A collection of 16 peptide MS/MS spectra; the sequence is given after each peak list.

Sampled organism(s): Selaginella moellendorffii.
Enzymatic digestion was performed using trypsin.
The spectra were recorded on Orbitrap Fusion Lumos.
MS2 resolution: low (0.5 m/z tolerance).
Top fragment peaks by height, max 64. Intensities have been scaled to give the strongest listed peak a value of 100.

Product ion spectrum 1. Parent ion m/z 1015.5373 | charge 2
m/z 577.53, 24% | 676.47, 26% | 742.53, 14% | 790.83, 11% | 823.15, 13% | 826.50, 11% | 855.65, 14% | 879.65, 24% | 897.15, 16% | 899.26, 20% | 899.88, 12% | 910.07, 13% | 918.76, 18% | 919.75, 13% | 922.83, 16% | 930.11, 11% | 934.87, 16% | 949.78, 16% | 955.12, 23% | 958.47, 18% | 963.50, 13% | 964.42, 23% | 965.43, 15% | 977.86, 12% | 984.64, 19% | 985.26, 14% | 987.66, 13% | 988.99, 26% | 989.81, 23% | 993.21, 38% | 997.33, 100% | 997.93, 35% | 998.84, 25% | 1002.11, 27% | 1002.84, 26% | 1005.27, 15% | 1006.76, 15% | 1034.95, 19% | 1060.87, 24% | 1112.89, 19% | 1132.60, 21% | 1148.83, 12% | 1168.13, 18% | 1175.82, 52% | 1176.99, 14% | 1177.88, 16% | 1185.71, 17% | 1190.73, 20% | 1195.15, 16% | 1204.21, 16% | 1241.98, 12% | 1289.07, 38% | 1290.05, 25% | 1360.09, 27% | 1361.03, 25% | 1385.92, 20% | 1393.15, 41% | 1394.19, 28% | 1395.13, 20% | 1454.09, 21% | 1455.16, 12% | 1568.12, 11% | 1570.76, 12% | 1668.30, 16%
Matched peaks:
mz,ion
577.53,y5
676.47,y6
918.76,y8
1060.87,y10
1175.82,y11
1289.07,y12
1360.09,y13
742.53,b7
855.65,b8
1112.89,b11
1241.98,b12
1454.09,b14
1668.30,b16
1006.76,parent-18^2+
1176.99,y11 isotope
1290.05,y12 isotope
1361.03,y13 isotope
1455.16,b14 isotope
Interpretation: IEGEELALDAAELVITSTR [confident, 99%]

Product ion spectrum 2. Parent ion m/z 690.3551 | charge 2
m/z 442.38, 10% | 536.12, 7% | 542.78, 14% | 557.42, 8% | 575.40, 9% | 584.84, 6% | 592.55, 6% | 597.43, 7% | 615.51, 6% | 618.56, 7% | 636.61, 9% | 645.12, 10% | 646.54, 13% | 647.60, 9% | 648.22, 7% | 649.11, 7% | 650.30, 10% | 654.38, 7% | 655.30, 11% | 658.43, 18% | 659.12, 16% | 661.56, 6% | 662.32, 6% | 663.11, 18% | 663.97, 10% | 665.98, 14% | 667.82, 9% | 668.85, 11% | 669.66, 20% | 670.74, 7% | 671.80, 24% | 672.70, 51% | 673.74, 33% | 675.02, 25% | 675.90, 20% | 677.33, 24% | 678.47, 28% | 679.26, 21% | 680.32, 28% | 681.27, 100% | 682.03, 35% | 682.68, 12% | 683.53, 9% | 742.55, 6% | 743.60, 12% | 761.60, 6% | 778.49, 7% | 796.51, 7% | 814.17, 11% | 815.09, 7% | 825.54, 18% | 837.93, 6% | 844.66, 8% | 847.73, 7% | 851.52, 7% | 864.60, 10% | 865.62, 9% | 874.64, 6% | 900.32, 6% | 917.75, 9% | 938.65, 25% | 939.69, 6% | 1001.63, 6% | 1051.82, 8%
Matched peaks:
mz,ion
678.47,y6
825.54,y7
938.65,y8
1051.82,y9
442.38,b4
661.56,y6-17
681.27,parent-18^2+
939.69,y8 isotope
Interpretation: LSQIIM[Oxidation]DM[Oxidation]VAAR [fairly confident, 90%]

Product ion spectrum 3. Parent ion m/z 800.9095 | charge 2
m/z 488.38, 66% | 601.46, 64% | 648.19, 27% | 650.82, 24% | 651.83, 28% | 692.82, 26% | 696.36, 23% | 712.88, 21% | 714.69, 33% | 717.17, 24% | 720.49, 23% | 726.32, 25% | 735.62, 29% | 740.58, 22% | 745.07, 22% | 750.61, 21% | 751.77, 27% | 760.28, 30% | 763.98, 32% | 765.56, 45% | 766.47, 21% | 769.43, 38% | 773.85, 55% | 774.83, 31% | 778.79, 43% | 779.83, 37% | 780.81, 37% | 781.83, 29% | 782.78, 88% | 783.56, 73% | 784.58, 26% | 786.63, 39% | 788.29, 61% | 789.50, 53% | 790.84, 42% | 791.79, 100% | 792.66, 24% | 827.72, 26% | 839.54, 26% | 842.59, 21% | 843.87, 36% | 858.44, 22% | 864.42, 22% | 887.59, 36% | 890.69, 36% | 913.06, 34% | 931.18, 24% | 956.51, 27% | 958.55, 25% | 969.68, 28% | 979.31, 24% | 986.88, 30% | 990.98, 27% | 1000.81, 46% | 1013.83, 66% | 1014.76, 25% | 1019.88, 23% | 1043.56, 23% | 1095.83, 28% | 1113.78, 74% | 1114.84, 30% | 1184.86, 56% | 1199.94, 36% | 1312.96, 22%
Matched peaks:
mz,ion
488.38,y4
601.46,y5
714.69,y6
827.72,y7
1013.83,y9
1199.94,y10
887.59,b8
1000.81,b9
1113.78,b10
1184.86,b11
1312.96,b12
1095.83,b10-18
791.79,parent-18^2+
1014.76,y9 isotope
1114.84,b10 isotope
Interpretation: DQASWGELLLAQNR [confident, 99%]

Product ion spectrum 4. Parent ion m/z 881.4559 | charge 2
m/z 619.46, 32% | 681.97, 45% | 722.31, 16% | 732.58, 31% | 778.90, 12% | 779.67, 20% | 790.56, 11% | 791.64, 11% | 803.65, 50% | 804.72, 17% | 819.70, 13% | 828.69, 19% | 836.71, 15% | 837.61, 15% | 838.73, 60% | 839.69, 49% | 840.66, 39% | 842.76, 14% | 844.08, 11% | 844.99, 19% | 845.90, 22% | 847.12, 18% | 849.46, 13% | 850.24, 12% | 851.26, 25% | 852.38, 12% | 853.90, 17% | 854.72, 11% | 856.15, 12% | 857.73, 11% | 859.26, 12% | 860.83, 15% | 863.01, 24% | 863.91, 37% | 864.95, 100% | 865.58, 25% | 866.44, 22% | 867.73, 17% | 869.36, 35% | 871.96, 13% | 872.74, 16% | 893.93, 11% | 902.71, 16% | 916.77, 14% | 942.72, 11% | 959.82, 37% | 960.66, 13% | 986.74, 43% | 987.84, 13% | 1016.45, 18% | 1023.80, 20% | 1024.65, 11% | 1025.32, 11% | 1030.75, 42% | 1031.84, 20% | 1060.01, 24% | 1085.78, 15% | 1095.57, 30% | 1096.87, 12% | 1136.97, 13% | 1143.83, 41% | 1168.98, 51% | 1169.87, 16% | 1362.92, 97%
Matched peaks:
mz,ion
803.65,y7
916.77,y8
1030.75,y9
1143.83,y10
619.46,y5 or b5
732.58,y6 or b6
872.74,parent-18^2+
804.72,y7 isotope
1031.84,y9 isotope
Interpretation: VFENEINIAINQTEK [fairly confident, 90%]

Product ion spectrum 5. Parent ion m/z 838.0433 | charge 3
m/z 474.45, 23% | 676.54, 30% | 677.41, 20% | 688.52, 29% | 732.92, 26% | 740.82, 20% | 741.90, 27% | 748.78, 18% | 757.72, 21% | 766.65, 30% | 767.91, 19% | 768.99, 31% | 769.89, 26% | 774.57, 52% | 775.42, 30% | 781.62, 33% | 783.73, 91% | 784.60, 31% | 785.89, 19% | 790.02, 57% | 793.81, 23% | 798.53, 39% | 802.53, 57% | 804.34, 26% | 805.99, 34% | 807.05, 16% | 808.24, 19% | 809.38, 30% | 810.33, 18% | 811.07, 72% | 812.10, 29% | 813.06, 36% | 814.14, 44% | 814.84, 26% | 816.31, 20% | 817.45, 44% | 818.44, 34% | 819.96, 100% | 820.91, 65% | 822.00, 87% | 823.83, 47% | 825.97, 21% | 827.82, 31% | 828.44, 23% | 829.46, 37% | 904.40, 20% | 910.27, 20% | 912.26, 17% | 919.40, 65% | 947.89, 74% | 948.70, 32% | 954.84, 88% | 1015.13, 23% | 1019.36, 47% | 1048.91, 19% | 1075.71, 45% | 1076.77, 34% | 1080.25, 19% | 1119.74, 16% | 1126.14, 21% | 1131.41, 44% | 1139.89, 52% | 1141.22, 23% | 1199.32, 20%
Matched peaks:
mz,ion
474.45,y9^2+
804.34,y16^2+
919.40,y19^2+
954.84,y20^2+
1019.36,y21^2+
1075.71,y22^2+
1139.89,y23^2+
809.38,y24^3+
732.92,b15^2+
783.73,b16^2+
688.52,b14-18^2+
Interpretation: SM[Oxidation]QLEAGDGSDKGTATPNSTSGQEK [fairly confident, 90%]

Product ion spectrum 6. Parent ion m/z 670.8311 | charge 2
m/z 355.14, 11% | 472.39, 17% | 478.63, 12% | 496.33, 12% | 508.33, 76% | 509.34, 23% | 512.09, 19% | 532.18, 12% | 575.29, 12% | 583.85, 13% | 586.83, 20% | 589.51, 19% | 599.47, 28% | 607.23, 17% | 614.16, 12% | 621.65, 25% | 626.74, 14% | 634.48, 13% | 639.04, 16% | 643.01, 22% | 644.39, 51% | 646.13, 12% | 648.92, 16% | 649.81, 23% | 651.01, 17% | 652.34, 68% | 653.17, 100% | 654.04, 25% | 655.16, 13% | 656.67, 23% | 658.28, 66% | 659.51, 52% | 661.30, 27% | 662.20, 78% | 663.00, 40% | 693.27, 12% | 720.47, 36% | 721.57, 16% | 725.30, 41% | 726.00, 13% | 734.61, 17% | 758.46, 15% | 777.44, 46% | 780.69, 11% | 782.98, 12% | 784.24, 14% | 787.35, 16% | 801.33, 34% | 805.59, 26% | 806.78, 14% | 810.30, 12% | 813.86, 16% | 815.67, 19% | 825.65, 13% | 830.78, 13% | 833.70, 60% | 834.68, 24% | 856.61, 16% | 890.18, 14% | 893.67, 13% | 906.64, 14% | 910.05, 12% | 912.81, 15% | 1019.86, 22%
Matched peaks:
mz,ion
508.33,y4
621.65,y5
734.61,y6
805.59,y7
906.64,y8
720.47,b7
833.70,b8
589.51,b6-18
815.67,b8-18
1019.86,y9 or b10
662.20,parent-18^2+
509.34,y4 isotope
721.57,b7 isotope
806.78,y7 isotope
834.68,b8 isotope
Interpretation: SSM[Oxidation]LTALLGEM[Oxidation]R [confident, 99%]

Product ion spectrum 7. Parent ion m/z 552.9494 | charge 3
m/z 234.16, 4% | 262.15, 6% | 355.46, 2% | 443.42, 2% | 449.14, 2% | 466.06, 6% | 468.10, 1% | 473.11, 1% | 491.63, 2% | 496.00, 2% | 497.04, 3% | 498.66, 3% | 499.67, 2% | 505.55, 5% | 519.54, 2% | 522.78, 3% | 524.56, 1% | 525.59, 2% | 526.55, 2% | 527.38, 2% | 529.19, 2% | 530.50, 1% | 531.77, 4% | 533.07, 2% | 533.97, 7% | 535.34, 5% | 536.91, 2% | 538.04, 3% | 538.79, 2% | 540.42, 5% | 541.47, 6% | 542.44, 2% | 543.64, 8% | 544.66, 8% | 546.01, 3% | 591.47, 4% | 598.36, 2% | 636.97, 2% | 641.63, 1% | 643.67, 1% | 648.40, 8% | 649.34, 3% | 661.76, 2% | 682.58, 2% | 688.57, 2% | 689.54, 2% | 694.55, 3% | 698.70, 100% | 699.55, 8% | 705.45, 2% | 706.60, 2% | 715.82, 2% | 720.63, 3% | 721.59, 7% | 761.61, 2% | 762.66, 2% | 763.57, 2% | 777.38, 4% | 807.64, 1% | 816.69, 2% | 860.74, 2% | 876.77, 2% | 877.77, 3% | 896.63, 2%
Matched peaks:
mz,ion
648.40,y6
505.55,b9^2+
533.97,b10^2+
234.16,a2
698.70,y13^2+ or b13^2+
649.34,y6 isotope
Interpretation: NFPSAHEILGDLTSR [fairly confident, 90%]

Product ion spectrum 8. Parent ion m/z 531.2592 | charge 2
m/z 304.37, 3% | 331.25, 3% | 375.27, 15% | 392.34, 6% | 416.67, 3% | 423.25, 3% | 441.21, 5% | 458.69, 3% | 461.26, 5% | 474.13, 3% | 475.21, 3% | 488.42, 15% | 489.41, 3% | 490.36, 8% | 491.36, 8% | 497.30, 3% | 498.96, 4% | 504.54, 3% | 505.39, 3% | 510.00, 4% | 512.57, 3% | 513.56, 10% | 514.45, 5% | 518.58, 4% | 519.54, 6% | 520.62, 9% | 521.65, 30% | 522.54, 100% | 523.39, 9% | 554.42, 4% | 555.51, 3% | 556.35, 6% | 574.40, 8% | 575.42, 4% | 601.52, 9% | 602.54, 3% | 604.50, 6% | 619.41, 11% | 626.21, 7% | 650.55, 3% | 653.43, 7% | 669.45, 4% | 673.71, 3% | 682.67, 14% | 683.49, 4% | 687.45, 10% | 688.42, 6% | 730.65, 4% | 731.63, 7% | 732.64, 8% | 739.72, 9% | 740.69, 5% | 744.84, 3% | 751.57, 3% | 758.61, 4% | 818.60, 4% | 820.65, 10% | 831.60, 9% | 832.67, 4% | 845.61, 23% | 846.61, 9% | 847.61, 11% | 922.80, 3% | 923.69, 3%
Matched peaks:
mz,ion
375.27,y3
488.42,y4
601.52,y5
845.61,y7
461.26,b4
574.40,b5
687.45,b6
758.61,b7
556.35,b5-18
669.45,b6-18
522.54,parent-18^2+
489.41,y4 isotope
602.54,y5 isotope
846.61,y7 isotope
Interpretation: SEDELIAER [confident, 99%]

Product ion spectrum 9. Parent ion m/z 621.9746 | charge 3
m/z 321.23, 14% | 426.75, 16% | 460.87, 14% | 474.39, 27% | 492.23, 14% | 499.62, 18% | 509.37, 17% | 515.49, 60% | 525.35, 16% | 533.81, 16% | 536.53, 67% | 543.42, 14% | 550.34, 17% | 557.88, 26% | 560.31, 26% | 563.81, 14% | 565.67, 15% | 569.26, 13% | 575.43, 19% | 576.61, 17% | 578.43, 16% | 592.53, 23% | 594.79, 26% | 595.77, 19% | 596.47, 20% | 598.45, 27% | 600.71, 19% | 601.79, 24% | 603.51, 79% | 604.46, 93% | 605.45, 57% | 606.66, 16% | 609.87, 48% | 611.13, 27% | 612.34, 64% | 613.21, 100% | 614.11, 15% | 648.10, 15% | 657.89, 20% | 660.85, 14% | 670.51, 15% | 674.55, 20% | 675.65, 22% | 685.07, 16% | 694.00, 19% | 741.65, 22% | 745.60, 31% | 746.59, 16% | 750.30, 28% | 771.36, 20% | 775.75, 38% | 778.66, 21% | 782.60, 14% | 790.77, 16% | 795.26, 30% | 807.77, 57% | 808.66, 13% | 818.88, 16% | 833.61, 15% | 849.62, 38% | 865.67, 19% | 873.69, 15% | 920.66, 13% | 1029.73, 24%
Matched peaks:
mz,ion
474.39,y4
674.55,y6
745.60,y7
873.69,y8
557.88,y11^2+
657.89,y13^2+
807.77,y16^2+
550.34,b5
849.62,b8
920.66,b9
460.87,b9^2+
560.31,b11^2+
603.51,b6-18
750.30,y15^2+ or b7
746.59,y7 isotope
Interpretation: SYDIAAEVAAQAEAQAQK [confident, 99%]

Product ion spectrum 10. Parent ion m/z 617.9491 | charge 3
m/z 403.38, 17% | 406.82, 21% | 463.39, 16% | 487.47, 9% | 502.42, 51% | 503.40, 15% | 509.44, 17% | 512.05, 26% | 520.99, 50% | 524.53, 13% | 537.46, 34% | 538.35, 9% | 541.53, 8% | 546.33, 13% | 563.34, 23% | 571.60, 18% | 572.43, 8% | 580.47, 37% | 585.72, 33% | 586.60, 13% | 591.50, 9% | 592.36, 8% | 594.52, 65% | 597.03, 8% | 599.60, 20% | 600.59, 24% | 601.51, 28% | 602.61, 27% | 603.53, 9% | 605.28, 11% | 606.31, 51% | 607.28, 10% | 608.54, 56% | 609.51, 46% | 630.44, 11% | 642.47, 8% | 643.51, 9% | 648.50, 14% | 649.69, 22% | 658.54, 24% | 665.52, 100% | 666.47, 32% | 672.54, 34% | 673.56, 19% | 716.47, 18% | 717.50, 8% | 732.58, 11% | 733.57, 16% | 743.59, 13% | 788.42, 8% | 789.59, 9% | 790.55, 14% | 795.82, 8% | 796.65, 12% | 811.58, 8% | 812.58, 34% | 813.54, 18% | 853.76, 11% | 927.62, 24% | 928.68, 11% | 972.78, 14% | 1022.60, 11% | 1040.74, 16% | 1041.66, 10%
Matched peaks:
mz,ion
537.46,y4
608.54,y5
665.52,y6
812.58,y7
927.62,y8
716.47,y12^2+
648.50,b6
811.58,b7
463.39,b8^2+
520.99,b9^2+
594.52,b10^2+
403.38,b4-18
502.42,b5-18
630.44,b6-18
1022.60,b9-18
503.40,b5-18 isotope
538.35,y4 isotope
666.47,y6 isotope
813.54,y7 isotope
928.68,y8 isotope
Interpretation: EGHPVQYNDFGAFQDK [confident, 99%]

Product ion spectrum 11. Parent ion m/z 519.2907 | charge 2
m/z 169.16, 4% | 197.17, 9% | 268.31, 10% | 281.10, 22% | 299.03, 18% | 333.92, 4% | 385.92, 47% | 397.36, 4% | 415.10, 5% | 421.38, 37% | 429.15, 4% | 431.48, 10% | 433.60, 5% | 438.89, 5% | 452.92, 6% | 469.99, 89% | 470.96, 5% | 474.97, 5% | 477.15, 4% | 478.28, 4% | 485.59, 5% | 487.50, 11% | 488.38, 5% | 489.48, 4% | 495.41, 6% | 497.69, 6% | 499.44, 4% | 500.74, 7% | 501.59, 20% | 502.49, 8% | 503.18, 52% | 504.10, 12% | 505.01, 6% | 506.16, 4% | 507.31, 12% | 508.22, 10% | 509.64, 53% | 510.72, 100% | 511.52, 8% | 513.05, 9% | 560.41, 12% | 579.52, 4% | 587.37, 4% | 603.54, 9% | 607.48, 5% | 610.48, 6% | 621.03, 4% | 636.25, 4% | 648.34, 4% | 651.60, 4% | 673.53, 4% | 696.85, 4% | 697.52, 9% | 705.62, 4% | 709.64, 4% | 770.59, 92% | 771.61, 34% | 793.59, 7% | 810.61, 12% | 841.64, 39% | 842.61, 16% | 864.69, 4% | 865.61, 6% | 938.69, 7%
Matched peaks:
mz,ion
431.48,y4
560.41,y5
281.10,y5^2+
673.53,y6
770.59,y7
385.92,y7^2+
841.64,y8
421.38,y8^2+
938.69,y9
469.99,y9^2+
197.17,b2
268.31,b3
607.48,b6
579.52,a6
510.72,parent-18^2+
771.61,y7 isotope
842.61,y8 isotope
Interpretation: VPAPIEAGQR [confident, 98%]

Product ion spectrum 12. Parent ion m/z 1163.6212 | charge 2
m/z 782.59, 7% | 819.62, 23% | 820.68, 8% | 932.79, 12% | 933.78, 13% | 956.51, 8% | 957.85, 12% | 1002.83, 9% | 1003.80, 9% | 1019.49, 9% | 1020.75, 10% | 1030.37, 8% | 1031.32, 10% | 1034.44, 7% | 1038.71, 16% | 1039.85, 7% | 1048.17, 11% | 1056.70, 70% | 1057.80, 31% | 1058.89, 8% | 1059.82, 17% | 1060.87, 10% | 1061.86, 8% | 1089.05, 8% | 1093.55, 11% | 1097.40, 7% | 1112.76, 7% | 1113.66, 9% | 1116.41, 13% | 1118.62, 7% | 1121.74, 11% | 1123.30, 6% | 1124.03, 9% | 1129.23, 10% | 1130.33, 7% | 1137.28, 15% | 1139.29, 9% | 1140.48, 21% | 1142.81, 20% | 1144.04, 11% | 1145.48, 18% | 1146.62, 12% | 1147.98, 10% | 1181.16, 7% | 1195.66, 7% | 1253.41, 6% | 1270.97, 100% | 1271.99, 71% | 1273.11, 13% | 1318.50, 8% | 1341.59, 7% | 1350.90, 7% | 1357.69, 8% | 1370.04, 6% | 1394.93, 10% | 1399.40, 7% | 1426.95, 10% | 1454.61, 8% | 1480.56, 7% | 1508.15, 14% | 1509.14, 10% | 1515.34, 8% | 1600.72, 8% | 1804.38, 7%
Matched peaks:
mz,ion
819.62,y7
932.79,y8
1270.97,y11
1370.04,y12
1426.95,y13
1056.70,b11
1394.93,b14
1508.15,b15
1038.71,b11-18
820.68,y7 isotope
1039.85,b11-18 isotope
1057.80,b11 isotope
1271.99,y11 isotope
1509.14,b15 isotope
Interpretation: AAALVEEESGVPLQLPVVSDFR [fairly confident, 90%]

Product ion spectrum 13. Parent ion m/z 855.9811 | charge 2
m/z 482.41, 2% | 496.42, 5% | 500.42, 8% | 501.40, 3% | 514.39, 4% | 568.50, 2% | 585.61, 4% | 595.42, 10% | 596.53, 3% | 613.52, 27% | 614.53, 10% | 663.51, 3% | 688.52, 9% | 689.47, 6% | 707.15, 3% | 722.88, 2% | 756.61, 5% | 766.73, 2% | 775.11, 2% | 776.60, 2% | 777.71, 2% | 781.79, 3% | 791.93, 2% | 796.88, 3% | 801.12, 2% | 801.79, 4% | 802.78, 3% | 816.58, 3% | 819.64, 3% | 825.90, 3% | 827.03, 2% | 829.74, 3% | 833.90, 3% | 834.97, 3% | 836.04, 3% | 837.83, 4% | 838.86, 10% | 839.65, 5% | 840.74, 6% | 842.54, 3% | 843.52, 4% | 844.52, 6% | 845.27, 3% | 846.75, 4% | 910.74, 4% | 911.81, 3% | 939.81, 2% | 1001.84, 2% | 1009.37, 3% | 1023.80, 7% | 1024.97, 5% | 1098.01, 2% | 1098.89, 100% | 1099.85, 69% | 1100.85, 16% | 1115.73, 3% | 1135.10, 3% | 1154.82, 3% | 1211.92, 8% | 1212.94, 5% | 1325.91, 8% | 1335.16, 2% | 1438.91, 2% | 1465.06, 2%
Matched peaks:
mz,ion
688.52,y6
801.79,y7
1001.84,y9
1098.89,y10
1211.92,y11
500.42,b5
613.52,b6
781.79,b8
910.74,b9
1023.80,b10
1335.16,b13
482.41,b5-18
595.42,b6-18
585.61,a6
501.40,b5 isotope
596.53,b6-18 isotope
614.53,b6 isotope
911.81,b9 isotope
1024.97,b10 isotope
1099.85,y10 isotope
1212.94,y11 isotope
Interpretation: AVSELIPAEIPTIETK [fairly confident, 90%]

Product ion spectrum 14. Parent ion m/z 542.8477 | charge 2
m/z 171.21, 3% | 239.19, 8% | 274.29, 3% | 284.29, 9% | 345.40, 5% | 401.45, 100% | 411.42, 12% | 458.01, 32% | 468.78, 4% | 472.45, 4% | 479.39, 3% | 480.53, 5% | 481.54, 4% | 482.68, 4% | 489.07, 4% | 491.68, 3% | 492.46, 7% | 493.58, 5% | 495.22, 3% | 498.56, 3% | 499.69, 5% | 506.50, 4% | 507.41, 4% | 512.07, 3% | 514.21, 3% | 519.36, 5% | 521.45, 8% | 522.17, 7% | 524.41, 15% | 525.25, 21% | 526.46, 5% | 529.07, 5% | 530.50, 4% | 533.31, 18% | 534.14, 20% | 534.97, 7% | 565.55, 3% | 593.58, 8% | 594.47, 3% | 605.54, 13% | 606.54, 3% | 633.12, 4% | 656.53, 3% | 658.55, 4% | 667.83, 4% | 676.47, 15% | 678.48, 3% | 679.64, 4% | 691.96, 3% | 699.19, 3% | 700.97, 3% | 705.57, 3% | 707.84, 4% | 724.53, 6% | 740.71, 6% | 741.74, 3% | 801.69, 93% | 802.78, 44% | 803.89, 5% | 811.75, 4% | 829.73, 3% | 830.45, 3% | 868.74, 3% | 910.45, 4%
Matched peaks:
mz,ion
274.29,y2
345.40,y3
492.46,y4
605.54,y5
801.69,y7
401.45,y7^2+
458.01,y8^2+
171.21,b2
284.29,b3
480.53,b5
593.58,b6
740.71,b7
811.75,b8
565.55,a6
534.14,parent-18^2+
594.47,b6 isotope
606.54,y5 isotope
741.74,b7 isotope
802.78,y7 isotope
Interpretation: LGLPVLFAVR [confident, 99%]

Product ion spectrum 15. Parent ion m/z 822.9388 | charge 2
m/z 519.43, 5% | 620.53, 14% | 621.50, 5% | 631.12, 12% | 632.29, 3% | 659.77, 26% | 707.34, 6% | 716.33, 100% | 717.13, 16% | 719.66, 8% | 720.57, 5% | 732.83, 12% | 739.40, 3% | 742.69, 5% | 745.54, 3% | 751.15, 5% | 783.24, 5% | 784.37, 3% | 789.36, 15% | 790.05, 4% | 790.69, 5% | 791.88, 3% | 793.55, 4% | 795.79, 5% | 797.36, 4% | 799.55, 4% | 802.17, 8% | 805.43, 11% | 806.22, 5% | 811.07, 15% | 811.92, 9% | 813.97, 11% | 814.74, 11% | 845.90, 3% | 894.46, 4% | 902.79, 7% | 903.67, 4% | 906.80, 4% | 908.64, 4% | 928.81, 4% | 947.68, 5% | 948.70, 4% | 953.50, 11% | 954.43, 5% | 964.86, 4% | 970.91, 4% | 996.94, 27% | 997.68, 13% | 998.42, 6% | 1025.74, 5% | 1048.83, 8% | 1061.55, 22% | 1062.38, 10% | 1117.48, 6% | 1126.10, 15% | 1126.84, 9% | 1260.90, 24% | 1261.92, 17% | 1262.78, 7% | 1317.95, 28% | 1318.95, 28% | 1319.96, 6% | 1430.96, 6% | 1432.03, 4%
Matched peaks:
mz,ion
519.43,y5
620.53,y6
719.66,y7
947.68,y9
1048.83,y10
1260.90,y12
631.12,y12^2+
1317.95,y13
659.77,y13^2+
1430.96,y14
716.33,y14^2+
1025.74,b10
1126.84,b11
908.64,b9-18
813.97,parent-18^2+
621.50,y6 isotope
720.57,y7 isotope
1261.92,y12 isotope
1318.95,y13 isotope
1432.03,y14 isotope
Interpretation: TLLGPDTDIVTGDVTK [confident, 99%]

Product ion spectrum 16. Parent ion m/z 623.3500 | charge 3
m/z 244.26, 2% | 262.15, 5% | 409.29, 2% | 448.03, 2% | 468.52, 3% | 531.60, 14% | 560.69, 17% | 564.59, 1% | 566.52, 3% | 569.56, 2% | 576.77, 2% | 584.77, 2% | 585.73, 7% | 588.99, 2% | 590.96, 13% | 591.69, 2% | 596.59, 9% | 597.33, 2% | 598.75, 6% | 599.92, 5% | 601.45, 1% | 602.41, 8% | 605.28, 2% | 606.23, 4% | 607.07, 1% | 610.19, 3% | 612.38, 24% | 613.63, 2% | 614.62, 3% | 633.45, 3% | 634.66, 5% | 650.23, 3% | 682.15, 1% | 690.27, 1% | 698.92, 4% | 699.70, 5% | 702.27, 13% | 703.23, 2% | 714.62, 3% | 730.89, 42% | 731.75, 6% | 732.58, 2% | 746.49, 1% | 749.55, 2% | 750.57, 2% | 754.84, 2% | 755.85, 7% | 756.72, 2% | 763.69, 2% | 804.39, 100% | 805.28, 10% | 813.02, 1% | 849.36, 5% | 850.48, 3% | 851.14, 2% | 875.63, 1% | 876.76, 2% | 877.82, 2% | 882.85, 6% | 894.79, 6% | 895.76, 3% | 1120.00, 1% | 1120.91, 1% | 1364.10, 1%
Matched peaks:
mz,ion
244.26,y2
569.56,y5
560.69,y10^2+
610.19,y11^2+
702.27,y13^2+
468.52,y13^3+
730.89,y14^2+
804.39,y15^2+
262.15,b2
409.29,b3
650.23,b6
763.69,b14^2+
Interpretation: NM[Oxidation]FGPSVPKPIDILVPK [confident, 99%]